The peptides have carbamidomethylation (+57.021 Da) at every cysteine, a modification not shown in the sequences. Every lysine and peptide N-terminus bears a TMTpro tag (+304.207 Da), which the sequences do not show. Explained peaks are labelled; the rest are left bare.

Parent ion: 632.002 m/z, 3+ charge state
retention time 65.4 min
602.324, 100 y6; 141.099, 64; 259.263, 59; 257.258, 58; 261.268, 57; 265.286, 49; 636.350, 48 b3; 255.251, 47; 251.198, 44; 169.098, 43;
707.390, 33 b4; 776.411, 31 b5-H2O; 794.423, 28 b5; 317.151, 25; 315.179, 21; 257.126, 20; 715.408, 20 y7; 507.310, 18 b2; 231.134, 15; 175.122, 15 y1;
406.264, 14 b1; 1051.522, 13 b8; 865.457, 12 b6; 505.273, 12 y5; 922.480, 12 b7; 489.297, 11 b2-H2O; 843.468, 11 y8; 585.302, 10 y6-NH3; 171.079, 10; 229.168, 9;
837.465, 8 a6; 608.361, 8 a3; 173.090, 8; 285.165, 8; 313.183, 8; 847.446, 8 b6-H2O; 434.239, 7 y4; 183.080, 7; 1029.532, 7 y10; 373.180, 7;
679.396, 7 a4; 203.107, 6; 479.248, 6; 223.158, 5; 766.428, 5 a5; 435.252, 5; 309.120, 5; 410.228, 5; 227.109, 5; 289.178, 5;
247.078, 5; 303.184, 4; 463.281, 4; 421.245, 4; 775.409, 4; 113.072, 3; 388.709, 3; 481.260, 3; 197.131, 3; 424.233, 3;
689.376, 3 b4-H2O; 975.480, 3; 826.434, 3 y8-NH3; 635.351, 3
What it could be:
#1 TTEASAGEQLPAATSR 0.99
Formula: C72[13C]7H133N21[15N]2O30; Monoisotopic mass: 1892.9764 Da; Explained intensity: 41%; Bonds covered: 13 of 15; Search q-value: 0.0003; Organism: Cricetulus griseus; Neutral mass: 1892.984 Da; Residues whose order the peaks leave open: A13-S15

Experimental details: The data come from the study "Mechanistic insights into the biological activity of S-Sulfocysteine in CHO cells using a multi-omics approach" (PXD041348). Source species: Cricetulus griseus. Experimental condition: run type: fraction series; strain: CHO-K1 GS; material: cells; extract: tryptic peptides, high pH reversed-phase fraction; fraction: fraction 1. The peptides come from proteins digested with trypsin. Recorded on timsTOF Pro.